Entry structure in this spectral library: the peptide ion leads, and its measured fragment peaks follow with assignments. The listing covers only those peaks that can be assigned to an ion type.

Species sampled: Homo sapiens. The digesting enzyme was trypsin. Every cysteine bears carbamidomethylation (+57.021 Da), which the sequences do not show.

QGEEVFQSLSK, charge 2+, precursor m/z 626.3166
329.220 11 y3-H2O
376.185 9 internal EVF
427.147 36 b4-NH3
434.262 35 y4
525.227 12 b5-H2O
526.214 10 b5-NH3
545.293 20 y5-NH3
562.315 31 y5
617.309 92 p-H2O 2+
691.375 9 y6-H2O
709.388 100 y6
808.467 10 y7
937.502 25 y8
1123.561 11 y10
Assignment confidence: 99%